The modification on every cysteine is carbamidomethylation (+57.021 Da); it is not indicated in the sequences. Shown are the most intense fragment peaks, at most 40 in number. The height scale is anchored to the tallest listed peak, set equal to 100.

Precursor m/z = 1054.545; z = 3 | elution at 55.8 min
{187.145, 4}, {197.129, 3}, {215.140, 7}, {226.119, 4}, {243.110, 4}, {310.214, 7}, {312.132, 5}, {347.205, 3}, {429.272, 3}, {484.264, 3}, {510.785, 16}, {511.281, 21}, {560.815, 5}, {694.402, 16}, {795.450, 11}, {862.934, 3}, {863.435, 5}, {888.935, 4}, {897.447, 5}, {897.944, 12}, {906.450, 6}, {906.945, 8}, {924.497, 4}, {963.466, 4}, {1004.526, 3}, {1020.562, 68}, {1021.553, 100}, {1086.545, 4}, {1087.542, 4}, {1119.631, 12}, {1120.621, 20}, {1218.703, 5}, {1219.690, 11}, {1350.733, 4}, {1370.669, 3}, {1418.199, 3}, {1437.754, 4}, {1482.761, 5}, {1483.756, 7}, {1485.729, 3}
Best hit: LTITQFMNHPWINQSMVVPQ[+0.9840]TPLHTAR
How sure: 0.99
Formula: C142H221N39O39S2
Explained intensity: 72%
Protein match: MAP kinase-activated protein kinase 3 (MAPKAPK3, Q16644)
Location: 293-319
Taxon: Homo sapiens
Peaks accounted for: 187.145 = a2; 197.129 = b2-H2O; 215.140 = b2; 243.110 = int NQ; 310.214 = b3-H2O; 347.205 = y3; 429.272 = b4; 484.264 = y4; 511.281 = y9²⁺; 560.815 = y10²⁺; 694.402 = y6; 795.450 = y7; 862.934 = b14²⁺; 863.435 = b14²⁺+i; 897.447 = b15-H2O²⁺; 897.944 = b15-NH3²⁺; 906.450 = b15²⁺; 906.945 = b15²⁺+i; 924.497 = y8; 963.466 = b16-NH3²⁺; 1004.526 = y9-NH3; 1021.553 = y9; 1086.545 = b9; 1087.542 = b9+i; 1120.621 = y10; 1219.690 = y11; 1350.733 = y12; 1437.754 = y13; 1482.761 = b12; 1483.756 = b12+i; 1485.729 = b26-NH3²⁺

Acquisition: organism=Homo sapiens. Protease used: trypsin. The peptide ions were fragmented by HCD.